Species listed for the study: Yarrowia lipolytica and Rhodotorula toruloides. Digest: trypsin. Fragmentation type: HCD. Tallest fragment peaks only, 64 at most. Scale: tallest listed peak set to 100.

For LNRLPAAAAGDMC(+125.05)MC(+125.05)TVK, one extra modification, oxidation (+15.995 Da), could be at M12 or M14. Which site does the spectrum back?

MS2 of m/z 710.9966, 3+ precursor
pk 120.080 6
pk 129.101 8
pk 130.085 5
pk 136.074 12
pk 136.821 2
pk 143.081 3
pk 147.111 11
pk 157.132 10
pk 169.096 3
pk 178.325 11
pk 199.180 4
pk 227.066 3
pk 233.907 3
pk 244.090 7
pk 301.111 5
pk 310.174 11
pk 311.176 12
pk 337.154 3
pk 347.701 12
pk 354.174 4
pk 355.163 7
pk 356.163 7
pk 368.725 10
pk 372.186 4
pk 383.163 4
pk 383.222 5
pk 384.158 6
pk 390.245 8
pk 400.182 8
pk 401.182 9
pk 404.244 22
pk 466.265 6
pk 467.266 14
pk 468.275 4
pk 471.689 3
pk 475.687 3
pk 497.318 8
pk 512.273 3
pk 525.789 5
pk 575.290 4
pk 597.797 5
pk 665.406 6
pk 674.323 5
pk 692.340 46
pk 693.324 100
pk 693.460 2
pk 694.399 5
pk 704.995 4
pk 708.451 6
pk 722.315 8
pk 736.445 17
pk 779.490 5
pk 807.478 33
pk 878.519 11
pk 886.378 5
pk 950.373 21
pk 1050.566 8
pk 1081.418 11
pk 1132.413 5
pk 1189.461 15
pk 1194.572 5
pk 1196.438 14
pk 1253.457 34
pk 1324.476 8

The observation of y6^2+ at 475.687, y5 at 722.315 and y6 at 950.373 is consistent with M14 and inconsistent with M12. The site is M14, and the peptide is written LNRLPAAAAGDMC(+125.05)M(+15.99)C(+125.05)TVK.

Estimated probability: 99%
Identified fragments: y1-H2O at 129.101, y1-NH3 at 130.085, y1 at 147.111, AGD internal at 244.090, b7^2+ at 368.725, b8^2+ at 404.244, b10^2+ at 468.275, y6^2+ at 475.687, b4 at 497.318, b11^2+ at 525.789, y4 at 575.290, b6 at 665.406, parent-H2O^3+ at 704.995, a7 at 708.451, y5 at 722.315, b7 at 736.445, a8 at 779.490, b8 at 807.478, b9 at 878.519, y6-CH4SO at 886.378, y6 at 950.373, b11 at 1050.566, y7 at 1081.418, y9-CH4SO at 1189.461, y8 at 1196.438, y9 at 1253.457